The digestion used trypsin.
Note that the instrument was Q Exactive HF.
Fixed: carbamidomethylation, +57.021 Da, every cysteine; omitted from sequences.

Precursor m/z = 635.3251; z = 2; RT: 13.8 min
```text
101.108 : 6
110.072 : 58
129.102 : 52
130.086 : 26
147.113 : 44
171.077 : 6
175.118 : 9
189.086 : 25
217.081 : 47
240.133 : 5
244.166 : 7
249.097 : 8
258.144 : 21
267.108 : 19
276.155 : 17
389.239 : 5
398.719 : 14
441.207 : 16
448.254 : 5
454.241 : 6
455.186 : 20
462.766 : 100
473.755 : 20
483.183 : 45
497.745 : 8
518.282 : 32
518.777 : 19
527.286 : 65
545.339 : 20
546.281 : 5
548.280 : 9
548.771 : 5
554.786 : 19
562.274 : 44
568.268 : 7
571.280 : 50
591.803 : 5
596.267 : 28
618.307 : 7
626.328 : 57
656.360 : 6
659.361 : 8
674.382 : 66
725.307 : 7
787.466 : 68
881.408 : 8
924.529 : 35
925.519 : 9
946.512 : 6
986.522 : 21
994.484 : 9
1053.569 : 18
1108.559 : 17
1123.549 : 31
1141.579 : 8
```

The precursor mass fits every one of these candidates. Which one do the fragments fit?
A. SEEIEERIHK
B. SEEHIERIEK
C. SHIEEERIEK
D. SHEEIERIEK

B, which is SEEHIERIEK.

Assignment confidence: 0.99
Labelled peaks: immonium K (101.108), immonium H (110.072), y1-H2O (129.102), y1-NH3 (130.086), y1 (147.113), a2 (189.086), b2 (217.081), internal-EH-H2O (249.097), y2-H2O (258.144), internal-EH (267.108), y2 (276.155), y3 (389.239), b7^2+ (441.207), a4 (455.186), y7^2+ (462.766), b4 (483.183), b8^2+ (497.745), y8-H2O^2+ (518.282), y8-NH3^2+ (518.777), y8^2+ (527.286), y4 (545.339), b9^2+ (562.274), a5 (568.268), y9^2+ (591.803), b5 (596.267), y5 (674.382), b6 (725.307), y6 (787.466), b7 (881.408), y7 (924.529), b8 (994.484), y8 (1053.569), b9 (1123.549)